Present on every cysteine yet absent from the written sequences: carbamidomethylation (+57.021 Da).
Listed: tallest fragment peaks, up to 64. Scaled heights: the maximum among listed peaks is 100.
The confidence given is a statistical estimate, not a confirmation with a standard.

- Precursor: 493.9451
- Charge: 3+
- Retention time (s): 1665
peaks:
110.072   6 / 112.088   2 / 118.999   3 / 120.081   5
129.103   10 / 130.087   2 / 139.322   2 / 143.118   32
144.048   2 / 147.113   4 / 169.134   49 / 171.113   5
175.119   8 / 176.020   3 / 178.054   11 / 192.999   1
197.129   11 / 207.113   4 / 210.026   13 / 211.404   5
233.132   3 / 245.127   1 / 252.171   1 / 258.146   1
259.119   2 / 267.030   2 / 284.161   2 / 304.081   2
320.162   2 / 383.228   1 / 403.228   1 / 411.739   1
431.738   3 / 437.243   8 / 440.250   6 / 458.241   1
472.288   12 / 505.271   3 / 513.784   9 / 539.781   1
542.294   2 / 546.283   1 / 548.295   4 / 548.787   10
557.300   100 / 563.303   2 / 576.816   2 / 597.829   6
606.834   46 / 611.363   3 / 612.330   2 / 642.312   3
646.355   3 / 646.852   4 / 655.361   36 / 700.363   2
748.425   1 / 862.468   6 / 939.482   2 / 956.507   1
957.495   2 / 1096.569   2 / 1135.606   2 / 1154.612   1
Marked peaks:
  175.12 y1 +R
  472.29 y4 +PLS
  383.23 y6^2 +HR
  411.74 y7^2 +G
  440.25 y8^2 +G
  513.78 y9^2 +F
  557.30 y10^2 +S
  606.83 y11^2 +V
  655.36 y12^2 +P
  437.24 y12^3
  171.11 b2 +GI
  245.13 y2-17
  611.36 y5-17
  748.43 y6-17
  403.23 y7-17^2
  862.47 y8-17
  431.74 y8-17^2
  505.27 y9-17^2
  1096.57 y10-17
  548.30 y10-18^2
  548.79 y10-17^2
  597.83 y11-18^2
  646.36 y12-18^2
  646.85 y12-17^2
  143.12 a2
  169.13 int PV-28
  197.13 int PV
  284.16 int PVS
  110.07 immonium H
  112.09 immonium R-17
  120.08 immonium F
Shortlist:
1) GIPVSFGGHRPLSR: 0.99
Calculated monoisotopic mass: 1478.8106 Da | Precursor mass error: +1.9 ppm | Explained intensity: 80% | Bonds covered: 9 of 13 | Protein match: Histone deacetylase 4 (HDAC4, P56524) | Residues: 616-629 | Observed mass: 1478.813 Da | Termini: one end was not made by the enzyme | Order not fixed by the main ion series: G1-I2, H9-R10, P11-S13

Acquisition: The sample originates from Homo sapiens. Proteolytic enzyme: trypsin. Fragment ions were generated by HCD.